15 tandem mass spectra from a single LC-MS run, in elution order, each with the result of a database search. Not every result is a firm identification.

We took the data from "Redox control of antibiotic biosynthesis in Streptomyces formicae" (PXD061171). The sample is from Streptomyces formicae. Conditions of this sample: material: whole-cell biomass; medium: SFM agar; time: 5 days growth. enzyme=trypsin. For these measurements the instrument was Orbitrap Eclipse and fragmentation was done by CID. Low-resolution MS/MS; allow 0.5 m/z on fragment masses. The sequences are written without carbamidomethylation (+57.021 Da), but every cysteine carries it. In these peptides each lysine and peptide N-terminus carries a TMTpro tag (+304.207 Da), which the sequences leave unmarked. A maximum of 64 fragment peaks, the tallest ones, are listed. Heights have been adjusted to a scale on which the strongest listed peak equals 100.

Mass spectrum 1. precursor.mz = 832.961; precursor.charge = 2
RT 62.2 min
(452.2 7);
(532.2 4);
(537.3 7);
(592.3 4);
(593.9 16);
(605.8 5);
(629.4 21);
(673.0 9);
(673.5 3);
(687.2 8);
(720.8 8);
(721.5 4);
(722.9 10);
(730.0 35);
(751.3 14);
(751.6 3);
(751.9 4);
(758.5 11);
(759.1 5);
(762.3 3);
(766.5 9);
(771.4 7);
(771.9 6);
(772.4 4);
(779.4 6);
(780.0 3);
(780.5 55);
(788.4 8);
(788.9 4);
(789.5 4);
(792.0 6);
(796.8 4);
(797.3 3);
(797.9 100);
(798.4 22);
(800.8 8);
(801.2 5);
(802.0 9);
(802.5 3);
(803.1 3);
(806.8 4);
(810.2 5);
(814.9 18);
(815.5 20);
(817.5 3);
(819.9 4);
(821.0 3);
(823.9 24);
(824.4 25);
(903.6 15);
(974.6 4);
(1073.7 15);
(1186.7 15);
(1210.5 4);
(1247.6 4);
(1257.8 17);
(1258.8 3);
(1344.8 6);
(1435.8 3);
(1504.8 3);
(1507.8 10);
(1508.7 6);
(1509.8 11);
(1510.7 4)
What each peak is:
592.3,y6
593.9,b8 2+
629.4,b9 2+
673.0,b10 2+
673.5,b3
730.0,b11 2+
771.4,b4-NH3
780.5,b12 2+
788.4,b4
823.9,precursor-H2O 2+
903.6,b5
974.6,b6
1073.7,b7
1186.7,b8
1247.6,y12
1257.8,b9
1258.8,b9 M+1
1344.8,b10
Rank 1: LVRDDAVLASNTS (confident)

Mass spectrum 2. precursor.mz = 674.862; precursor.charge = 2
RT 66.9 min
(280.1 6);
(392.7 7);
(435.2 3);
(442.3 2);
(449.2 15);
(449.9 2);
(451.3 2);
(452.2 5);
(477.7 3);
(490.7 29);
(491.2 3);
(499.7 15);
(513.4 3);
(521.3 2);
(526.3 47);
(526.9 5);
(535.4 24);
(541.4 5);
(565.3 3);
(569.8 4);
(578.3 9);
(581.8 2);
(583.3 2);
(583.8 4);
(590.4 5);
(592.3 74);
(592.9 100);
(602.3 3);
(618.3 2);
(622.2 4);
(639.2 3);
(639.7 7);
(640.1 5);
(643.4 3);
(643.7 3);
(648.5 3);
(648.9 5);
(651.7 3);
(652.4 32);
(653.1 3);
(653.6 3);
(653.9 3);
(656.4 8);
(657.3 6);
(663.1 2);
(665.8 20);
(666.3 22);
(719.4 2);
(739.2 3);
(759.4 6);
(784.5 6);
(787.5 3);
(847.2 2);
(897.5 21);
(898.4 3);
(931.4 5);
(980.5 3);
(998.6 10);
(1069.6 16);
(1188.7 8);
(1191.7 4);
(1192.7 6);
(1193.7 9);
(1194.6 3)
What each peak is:
280.1,y2
435.2,y4-NH3
442.3,b1
449.2,b5 2+
452.2,y4
499.7,b6 2+
513.4,a2
526.3,b7-H2O 2+
535.4,b7 2+
541.4,b2
565.3,y5
592.3,b8 2+
656.4,b3
665.8,precursor-H2O 2+
784.5,b4
897.5,b5
898.4,b5 M+1
980.5,b6-H2O
998.6,b6
1069.6,b7
Rank 1: HVDQLTANF (confident)

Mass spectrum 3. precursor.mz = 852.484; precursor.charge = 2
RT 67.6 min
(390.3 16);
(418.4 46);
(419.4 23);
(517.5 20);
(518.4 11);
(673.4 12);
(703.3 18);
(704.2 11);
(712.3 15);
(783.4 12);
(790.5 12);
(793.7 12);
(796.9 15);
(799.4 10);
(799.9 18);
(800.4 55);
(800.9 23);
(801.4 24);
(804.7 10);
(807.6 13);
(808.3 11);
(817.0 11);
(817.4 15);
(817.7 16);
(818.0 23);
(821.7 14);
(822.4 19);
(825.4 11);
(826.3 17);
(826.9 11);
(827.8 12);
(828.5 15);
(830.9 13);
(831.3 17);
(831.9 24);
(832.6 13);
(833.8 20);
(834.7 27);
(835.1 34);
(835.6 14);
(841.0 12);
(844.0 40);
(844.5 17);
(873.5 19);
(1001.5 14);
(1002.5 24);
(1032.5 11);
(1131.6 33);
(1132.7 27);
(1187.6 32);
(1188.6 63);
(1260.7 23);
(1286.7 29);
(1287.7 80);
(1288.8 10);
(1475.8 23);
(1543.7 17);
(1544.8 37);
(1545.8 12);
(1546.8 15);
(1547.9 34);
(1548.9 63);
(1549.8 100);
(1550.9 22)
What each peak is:
390.3,a1
418.4,b1
517.5,b2
703.3,b4
1001.5,y9
1032.5,b7
1131.6,b8
1132.7,b8 M+1
1187.6,y11
1286.7,y12
Rank 1: LVGEESIVQGNVR (possible)

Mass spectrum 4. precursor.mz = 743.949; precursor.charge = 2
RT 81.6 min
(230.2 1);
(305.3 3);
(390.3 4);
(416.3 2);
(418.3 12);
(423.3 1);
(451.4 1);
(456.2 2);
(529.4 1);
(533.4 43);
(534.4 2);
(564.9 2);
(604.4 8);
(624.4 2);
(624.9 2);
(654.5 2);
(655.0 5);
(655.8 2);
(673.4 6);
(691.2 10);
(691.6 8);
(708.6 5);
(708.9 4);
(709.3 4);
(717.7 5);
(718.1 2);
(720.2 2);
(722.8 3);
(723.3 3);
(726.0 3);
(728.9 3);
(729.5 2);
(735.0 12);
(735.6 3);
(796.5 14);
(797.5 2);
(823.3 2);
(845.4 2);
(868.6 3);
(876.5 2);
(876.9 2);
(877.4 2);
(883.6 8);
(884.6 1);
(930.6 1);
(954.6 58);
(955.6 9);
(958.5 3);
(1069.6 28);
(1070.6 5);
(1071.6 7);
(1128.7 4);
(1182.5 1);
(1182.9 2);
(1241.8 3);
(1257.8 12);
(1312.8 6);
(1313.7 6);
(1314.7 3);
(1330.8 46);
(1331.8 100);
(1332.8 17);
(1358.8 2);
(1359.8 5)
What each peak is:
390.3,a1
416.3,y4
418.3,b1
529.4,y5
533.4,b2
534.4,b2 M+1
604.4,b3
673.4,b4-H2O
691.2,b4
735.0,precursor-H2O 2+
796.5,y8
797.5,y8 M+1
845.4,b6
883.6,y9
884.6,y9 M+1
954.6,y10
955.6,y10 M+1
958.5,b7
1069.6,y11
1070.6,y11 M+1
1071.6,b8
1128.7,b9
1241.8,b10
1312.8,b11
1313.7,b11 M+1
Rank 1: LDASPGLLGIAR (confident)

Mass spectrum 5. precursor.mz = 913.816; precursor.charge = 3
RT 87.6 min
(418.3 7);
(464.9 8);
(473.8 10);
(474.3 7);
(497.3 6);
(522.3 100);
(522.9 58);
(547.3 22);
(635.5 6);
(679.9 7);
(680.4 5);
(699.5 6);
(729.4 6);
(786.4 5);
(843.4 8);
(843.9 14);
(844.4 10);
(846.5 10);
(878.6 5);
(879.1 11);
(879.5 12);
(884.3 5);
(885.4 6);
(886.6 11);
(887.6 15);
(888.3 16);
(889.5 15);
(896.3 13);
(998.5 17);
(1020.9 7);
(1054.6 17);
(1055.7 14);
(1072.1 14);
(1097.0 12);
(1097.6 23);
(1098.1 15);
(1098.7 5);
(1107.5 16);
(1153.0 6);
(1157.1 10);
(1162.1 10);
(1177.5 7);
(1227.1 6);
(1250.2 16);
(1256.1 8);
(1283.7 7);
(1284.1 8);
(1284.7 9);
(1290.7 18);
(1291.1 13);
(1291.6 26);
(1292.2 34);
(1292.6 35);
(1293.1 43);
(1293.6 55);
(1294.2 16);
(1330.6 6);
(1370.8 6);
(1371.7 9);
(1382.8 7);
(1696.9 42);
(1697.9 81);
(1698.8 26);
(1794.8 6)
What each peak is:
418.3,b1
464.9,b5 2+
497.3,y4-H2O
522.3,b6 2+
547.3,b2
679.9,b8 2+
699.5,y6
729.4,b9 2+
786.4,b10 2+
843.9,b11 2+
1020.9,b14 2+
1054.6,y9
1055.7,y9 M+1
1097.0,y18 2+
1162.1,y19 2+
1177.5,b17 2+
1227.1,b18 2+
1696.9,y14
1794.8,y15-NH3
Rank 1: LEPQRN[+0.9840]WEVNNPEELAQVLR (probable); LEPQRNWEVN[+0.9840]NPEELAQVLR (unlikely)
Localization is not certain.

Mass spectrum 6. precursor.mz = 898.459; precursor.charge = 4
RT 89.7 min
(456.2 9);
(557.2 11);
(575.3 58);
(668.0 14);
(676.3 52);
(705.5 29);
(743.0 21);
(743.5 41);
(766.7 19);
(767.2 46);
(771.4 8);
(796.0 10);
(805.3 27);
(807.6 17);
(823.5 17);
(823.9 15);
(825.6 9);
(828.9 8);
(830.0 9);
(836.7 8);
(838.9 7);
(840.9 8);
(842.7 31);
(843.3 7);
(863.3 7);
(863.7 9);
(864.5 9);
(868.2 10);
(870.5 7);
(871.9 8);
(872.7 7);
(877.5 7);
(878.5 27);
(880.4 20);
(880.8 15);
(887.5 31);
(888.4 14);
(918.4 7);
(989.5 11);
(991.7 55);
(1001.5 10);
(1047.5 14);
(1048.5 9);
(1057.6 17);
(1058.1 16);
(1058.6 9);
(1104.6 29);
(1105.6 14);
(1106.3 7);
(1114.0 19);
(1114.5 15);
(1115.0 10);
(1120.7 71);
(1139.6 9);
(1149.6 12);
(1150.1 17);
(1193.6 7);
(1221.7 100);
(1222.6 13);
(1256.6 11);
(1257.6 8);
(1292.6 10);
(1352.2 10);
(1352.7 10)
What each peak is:
771.4,b8 2+
823.9,y16 2+
864.5,b9 2+
870.5,y8-NH3
887.5,y8
1047.5,y9
1048.5,y9 M+1
1057.6,b13 2+
1104.6,y10
1105.6,y10 M+1
1114.0,b14 2+
1149.6,b15 2+
1193.6,b16 2+
1292.6,y12
1352.7,b19 2+
Rank 1: MDKETISQWSEGLIASTGCPSGELQTR picked at isotope +1 (confident)

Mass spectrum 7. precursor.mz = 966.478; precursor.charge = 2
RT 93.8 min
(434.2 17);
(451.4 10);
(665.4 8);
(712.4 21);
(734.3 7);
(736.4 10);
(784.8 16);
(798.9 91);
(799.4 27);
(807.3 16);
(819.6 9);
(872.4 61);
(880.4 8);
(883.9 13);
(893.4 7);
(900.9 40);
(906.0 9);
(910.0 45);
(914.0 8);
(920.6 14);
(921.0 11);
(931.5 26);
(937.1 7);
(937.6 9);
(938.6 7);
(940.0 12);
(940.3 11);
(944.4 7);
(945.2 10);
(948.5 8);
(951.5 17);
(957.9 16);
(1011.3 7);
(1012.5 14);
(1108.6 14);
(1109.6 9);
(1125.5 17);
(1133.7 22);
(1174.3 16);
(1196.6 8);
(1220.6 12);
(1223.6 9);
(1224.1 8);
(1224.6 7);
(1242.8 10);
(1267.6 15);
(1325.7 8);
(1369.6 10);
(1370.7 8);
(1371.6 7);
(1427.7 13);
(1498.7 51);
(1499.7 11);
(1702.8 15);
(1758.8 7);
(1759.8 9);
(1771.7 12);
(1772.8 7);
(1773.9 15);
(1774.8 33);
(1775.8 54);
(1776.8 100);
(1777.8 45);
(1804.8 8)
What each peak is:
434.2,b1
665.4,b3
712.4,y6
736.4,b4
799.4,y7
807.3,b5
880.4,y8-H2O
920.6,b6
1012.5,y9
1108.6,y10-NH3
1109.6,y10-NH3 M+1
1125.5,y10
1133.7,b8
1196.6,y11
1220.6,b9
1267.6,y12
1427.7,y13 or b11-H2O
1498.7,y14
1499.7,y14 M+1
Rank 1: EACAALNVSPQEFGL + a sodium ion in place of a proton (+21.982 Da) (site open) (probable)

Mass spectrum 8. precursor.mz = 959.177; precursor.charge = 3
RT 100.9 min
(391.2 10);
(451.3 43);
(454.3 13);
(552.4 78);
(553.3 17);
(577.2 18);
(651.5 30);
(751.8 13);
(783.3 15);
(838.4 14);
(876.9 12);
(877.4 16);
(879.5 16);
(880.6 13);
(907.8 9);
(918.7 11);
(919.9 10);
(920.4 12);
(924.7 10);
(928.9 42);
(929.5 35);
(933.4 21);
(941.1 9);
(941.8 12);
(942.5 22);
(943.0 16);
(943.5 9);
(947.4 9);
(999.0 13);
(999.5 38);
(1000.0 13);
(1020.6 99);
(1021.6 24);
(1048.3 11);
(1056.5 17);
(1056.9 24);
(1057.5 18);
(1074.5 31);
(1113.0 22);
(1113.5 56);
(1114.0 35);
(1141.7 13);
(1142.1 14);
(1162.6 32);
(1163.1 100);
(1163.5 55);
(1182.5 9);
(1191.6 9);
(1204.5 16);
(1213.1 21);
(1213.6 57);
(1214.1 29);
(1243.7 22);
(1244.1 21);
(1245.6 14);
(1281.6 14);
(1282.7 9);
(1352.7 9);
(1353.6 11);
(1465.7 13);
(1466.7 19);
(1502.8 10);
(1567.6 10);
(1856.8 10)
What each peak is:
451.3,y1
552.4,y2
553.3,y2 M+1
651.5,y3
877.4,b14 2+
879.5,y5
933.4,b15-H2O 2+
942.5,b15 2+
999.5,b16 2+
1056.9,b17 2+
1113.5,b18 2+
1163.1,b19 2+
1182.5,b8
1213.6,b20 2+
1281.6,b9
1282.7,b9 M+1
1352.7,b10
1465.7,b11
Rank 1: TWTGGCTNVALTEGMIDLVTK (probable)

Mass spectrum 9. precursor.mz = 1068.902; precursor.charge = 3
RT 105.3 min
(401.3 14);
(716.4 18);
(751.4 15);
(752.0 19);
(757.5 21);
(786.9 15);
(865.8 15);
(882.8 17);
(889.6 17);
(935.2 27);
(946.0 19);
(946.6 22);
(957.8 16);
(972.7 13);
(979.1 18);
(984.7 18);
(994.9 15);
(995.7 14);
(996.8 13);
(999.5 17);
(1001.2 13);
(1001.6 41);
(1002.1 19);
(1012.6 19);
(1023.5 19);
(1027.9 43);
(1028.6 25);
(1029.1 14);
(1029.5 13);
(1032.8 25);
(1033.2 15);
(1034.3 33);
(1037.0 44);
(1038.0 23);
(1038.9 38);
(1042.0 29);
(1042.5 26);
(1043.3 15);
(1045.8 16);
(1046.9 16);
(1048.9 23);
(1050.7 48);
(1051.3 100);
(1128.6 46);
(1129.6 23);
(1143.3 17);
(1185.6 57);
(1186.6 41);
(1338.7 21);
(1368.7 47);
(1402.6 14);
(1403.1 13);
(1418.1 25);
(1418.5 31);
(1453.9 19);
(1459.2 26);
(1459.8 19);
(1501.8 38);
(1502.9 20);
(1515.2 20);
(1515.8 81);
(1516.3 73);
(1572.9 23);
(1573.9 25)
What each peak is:
401.3,y3
757.5,b4
946.0,b16 2+
957.8,b6
1001.2,b17-H2O 2+
1038.9,b18 2+
1128.6,y10
1129.6,y10 M+1
1185.6,y11
1186.6,y11 M+1
1459.2,b26 2+
1501.8,b12
1502.9,b12 M+1
1515.8,b27 2+
1572.9,b13
1573.9,b13 M+1
Rank 1: LLLITVSDEAAAATDTEGPDGEVTELIR picked at isotope +1 (probable)

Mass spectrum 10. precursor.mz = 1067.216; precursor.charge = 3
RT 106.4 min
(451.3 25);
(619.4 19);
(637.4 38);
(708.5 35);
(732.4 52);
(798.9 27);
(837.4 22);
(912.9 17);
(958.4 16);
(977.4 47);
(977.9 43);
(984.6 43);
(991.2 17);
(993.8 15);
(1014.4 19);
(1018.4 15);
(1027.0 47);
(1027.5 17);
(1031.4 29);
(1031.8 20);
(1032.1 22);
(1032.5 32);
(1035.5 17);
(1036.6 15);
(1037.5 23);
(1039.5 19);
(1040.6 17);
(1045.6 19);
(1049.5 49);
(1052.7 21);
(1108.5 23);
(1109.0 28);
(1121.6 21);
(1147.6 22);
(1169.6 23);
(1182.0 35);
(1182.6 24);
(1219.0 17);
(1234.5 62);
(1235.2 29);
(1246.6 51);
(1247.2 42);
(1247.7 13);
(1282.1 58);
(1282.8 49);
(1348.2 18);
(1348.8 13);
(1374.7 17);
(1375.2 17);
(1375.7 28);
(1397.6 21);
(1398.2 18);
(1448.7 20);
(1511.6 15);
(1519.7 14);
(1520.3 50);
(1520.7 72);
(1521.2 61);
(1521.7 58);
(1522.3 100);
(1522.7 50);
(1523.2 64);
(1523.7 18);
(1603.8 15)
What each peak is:
451.3,y1
619.4,b3
637.4,y2
708.5,y3
732.4,b4
837.4,y4 or b13 2+
912.9,b14 2+
958.4,b6
977.4,b15 2+
984.6,y5
1027.0,b16 2+
1035.5,y14 2+
1109.0,b17 2+
1121.6,y16 2+
1147.6,y6
1182.0,b18 2+
1234.5,y18 2+
1246.6,y7 or b19 2+
1282.1,b20 2+
1348.2,y20 2+
1375.2,b21 2+
1375.7,y8
1397.6,y21 2+
Rank 1: TVNLPETATVEDVEEVYFEAWK + a sodium ion in place of a proton (+21.982 Da) (site open) (probable)

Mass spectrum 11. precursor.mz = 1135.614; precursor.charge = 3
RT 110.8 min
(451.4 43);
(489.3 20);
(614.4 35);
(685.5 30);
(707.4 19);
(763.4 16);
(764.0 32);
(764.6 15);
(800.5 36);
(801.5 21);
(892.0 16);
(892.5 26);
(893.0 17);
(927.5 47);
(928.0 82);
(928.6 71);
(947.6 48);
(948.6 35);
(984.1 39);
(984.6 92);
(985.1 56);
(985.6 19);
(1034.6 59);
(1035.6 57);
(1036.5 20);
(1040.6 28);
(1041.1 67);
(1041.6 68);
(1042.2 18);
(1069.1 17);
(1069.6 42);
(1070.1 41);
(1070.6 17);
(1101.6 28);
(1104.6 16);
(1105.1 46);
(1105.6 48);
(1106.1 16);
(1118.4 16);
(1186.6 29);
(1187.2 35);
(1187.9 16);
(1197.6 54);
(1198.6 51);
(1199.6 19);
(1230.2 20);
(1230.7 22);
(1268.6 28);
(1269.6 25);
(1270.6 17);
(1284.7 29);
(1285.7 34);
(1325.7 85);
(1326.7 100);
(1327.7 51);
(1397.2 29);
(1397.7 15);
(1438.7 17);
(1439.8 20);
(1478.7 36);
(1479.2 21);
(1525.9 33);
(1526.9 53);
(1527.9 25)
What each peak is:
451.4,y1
489.3,b2
614.4,y2
685.5,y3 or b4
800.5,y4
801.5,y4 M+1
892.0,b16 2+
927.5,b17 2+
928.6,b6
947.6,y5
948.6,y5 M+1
984.1,b18 2+
1034.6,y6
1040.6,b19 2+
1069.6,b20 2+
1105.1,b21 2+
1186.6,b22 2+
1197.6,y7
1198.6,y7 M+1
1268.6,y8
1269.6,y8 M+1
1284.7,b10
1325.7,y9
1438.7,y10
1525.9,b13
Rank 1: ALPVDQAGDIGAIAEGALLGAYSFDAYK (confident)

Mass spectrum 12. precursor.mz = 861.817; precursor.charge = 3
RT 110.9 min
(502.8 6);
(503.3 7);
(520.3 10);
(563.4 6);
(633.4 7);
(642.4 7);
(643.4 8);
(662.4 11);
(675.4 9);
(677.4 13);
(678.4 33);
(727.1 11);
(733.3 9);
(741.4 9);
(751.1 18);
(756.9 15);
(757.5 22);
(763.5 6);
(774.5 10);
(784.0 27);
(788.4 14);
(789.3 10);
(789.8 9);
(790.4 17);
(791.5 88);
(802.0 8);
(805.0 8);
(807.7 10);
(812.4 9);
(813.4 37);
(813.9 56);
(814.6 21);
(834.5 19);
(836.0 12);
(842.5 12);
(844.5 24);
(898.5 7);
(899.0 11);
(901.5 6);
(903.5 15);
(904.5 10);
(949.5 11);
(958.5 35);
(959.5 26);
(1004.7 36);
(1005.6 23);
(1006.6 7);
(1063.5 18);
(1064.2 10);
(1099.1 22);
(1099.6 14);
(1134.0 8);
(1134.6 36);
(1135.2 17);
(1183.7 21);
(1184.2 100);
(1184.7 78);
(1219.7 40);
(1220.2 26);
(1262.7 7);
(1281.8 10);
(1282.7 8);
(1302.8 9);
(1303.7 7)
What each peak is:
502.8,b6 2+
675.4,b3
756.9,b11 2+
774.5,b4
788.4,y8
813.9,b12 2+
898.5,b14 2+
901.5,y9
903.5,b5
904.5,b5 M+1
958.5,y10
959.5,y10 M+1
1004.7,b6
1005.6,b6 M+1
1099.1,b18 2+
1134.0,b19 2+
1183.7,b20 2+
1184.7,y12
1281.8,y13
1282.7,y13 M+1
1302.8,b9
1303.7,b9 M+1
Rank 1: AIWVETPSNPLLGITDIAAVAQ (probable)

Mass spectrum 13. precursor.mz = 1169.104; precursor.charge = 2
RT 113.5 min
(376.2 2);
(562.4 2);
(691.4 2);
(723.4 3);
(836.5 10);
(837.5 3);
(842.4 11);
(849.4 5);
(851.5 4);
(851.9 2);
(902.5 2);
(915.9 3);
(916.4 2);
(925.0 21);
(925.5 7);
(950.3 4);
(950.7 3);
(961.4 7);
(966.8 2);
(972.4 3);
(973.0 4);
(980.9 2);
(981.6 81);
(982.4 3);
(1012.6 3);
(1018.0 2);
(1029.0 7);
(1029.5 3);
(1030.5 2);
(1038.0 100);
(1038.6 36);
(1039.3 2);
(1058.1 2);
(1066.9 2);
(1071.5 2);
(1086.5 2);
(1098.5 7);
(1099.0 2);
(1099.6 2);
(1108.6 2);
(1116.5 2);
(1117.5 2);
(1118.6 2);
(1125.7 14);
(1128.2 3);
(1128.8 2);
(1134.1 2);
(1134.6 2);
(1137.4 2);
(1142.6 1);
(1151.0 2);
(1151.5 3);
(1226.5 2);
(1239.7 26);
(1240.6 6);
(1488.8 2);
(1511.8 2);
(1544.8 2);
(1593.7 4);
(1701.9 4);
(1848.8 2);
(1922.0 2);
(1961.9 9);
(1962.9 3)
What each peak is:
376.2,y3
562.4,b3
691.4,b4
849.4,b6
1012.6,b7
1098.5,y9
1108.6,b8-NH3
1125.7,b8
1239.7,b9
1240.6,b9 M+1
1701.9,b13
1848.8,b14
1961.9,b15
1962.9,b15 M+1
Rank 1: TGVEGTYLNPDSYFLLPF (probable)

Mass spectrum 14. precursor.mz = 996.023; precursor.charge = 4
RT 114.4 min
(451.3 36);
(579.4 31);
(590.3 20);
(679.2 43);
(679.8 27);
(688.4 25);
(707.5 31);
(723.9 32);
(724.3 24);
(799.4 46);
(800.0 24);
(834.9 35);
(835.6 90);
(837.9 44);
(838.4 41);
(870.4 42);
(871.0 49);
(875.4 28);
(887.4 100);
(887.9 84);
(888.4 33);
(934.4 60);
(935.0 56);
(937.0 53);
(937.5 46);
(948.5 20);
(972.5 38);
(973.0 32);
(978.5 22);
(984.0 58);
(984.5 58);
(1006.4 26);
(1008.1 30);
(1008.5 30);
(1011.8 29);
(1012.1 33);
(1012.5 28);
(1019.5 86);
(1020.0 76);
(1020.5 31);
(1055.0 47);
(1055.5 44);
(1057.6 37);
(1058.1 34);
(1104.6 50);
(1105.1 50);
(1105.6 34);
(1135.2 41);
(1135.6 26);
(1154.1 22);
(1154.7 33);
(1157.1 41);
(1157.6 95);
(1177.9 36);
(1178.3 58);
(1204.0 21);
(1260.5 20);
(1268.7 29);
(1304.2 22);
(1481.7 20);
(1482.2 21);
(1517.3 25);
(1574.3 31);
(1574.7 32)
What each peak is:
451.3,y1
579.4,y2
590.3,b3
688.4,b10 2+
707.5,y3
835.6,y4
948.5,y5
972.5,b16 2+
1008.1,b17 2+
1019.5,y6 or y16 2+
1055.0,y17 2+
1057.6,b18 2+
1104.6,y18 2+
1154.1,y19 2+
1157.1,b20 2+
1304.2,y22 2+
1482.2,b26 2+
1517.3,b27 2+ or y26-H2O 2+
Rank 1: AVDPEDTETLADLVVAAVQAANENAQALQQQK + a sodium ion in place of a proton (+21.982 Da) (site open) (probable)

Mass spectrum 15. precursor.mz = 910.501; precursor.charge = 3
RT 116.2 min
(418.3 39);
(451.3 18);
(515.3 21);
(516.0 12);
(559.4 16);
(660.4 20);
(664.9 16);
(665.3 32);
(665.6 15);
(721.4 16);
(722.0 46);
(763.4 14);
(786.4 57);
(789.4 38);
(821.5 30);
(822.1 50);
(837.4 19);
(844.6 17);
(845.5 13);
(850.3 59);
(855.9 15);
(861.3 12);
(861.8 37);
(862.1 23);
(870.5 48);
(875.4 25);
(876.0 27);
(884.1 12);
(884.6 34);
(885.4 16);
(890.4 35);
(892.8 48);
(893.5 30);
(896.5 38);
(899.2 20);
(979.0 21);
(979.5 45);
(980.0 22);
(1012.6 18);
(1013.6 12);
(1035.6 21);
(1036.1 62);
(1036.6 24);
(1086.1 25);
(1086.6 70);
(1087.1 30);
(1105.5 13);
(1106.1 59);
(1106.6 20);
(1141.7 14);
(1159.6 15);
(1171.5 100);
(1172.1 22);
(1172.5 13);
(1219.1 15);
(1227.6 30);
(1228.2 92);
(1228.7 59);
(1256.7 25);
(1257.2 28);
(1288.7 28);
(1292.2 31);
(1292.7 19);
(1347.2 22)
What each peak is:
418.3,b1
515.3,b2
559.4,y6
660.4,y7
721.4,b12 2+
786.4,b5 or b13 2+
821.5,b14 2+
844.6,y9
979.5,b17 2+
1036.1,b18 2+
1086.6,b19 2+
1159.6,y12
1171.5,b21 2+
1228.2,b22 2+
1256.7,b23 2+
1288.7,y13
1292.2,b24 2+
Rank 1: LPGTLTAALDALEADEALTGLLGAE (probable)